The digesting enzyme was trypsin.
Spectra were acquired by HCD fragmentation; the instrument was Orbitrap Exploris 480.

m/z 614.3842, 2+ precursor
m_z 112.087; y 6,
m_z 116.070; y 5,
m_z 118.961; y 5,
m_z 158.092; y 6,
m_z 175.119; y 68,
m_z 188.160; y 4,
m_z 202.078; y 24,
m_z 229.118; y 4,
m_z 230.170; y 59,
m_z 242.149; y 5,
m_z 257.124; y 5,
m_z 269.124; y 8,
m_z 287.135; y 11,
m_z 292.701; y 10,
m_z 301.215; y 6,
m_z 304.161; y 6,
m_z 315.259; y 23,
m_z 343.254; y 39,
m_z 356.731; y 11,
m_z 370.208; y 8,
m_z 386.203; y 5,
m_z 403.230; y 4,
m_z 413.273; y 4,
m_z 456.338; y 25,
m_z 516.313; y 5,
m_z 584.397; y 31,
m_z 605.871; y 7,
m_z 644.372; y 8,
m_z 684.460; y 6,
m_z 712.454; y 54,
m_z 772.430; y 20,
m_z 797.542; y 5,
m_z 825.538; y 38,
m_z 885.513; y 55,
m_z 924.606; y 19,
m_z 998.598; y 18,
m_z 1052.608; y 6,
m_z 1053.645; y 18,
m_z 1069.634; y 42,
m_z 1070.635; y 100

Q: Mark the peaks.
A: 112.087: immonium R-NH3; 158.092: y1-NH3; 175.119: y1; 229.118: int VE; 230.170: intact tag; 242.149: int IQ; 257.124: int QQ; 287.135: y2-NH3; 304.161: y2; 315.259: a1; 343.254: b1; 370.208: int IQQ; 386.203: y3-NH3; 403.230: y3; 456.338: b2; 516.313: y4; 584.397: b3; 605.871: precursor-NH3^2; 644.372: y5; 684.460: a4; 712.454: b4; 772.430: y6; 797.542: a5; 825.538: b5; 885.513: y7; 924.606: b6; 1053.645: b7

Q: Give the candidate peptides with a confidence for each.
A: (tmt)-IIQQLVER
Est. probability: 99%

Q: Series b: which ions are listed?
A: b1, b2, b3, b4, b5, b6 and b7.

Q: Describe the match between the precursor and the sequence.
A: With a calculated m/z of 614.3848, the error comes to -0.9 ppm.

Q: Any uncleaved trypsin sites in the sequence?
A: No.